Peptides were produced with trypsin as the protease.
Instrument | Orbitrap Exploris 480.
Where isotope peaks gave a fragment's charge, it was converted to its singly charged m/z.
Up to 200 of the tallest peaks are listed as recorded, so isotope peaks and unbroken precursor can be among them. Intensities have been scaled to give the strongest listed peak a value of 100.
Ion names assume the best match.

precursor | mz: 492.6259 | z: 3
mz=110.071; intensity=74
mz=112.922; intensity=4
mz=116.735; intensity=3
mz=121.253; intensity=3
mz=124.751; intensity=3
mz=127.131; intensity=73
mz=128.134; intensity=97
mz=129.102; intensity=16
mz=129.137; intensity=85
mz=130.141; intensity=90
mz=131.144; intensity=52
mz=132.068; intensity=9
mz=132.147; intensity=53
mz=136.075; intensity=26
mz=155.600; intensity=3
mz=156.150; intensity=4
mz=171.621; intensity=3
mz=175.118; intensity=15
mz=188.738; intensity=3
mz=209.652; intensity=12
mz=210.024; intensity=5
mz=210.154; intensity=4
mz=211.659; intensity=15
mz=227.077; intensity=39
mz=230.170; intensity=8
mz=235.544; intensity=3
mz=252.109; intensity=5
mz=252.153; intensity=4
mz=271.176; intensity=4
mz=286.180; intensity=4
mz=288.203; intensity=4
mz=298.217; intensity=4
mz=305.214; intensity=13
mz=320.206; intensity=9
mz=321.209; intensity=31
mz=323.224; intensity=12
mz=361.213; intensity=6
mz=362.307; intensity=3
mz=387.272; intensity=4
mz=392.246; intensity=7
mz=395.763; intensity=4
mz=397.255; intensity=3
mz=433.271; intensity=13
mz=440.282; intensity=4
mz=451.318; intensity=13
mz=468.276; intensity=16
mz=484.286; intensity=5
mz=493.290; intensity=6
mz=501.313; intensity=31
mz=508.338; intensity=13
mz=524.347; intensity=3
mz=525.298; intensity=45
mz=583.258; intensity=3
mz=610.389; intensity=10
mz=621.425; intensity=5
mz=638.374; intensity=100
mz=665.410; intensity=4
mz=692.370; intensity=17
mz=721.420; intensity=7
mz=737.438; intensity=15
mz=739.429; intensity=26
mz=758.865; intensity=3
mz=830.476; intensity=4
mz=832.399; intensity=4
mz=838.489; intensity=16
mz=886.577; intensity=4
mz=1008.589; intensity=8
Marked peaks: y_1 +R = 175.118, y_2 +L = 288.203, y_3 +V = 387.272, y_4 +N = 501.313, y_6 +VH = 737.438, y_9 +GLT = 1008.589, b_1 +(tmtpro)-Y = 468.276, b_2 +G = 525.298, b_3 +L = 638.374, b_4 +T = 739.429, b_5 +V = 838.489, y_2-NH3 = 271.176, y_4-NH3 = 484.286, b_4-H2O = 721.420, a_1 = 440.282, a_3 = 610.389, internal HN = 252.109, imm H = 110.071, imm Y = 136.075, intact tag = 305.214, reporter ion = 127.131, reporter ion = 128.134, reporter ion = 129.137, reporter ion = 130.141, reporter ion = 131.144, reporter ion = 132.147
Sequence: (tmtpro)-YGLTVHNVLR - very strong
Mods: a TMTpro tag on the N-terminus | Precursor error: -1.5 ppm | Matched intensity: 74% | Backbone bonds with an ion: 9 of 9 | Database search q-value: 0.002 | Observed mass: 1474.856 Da | Order not fixed by the main ion series: none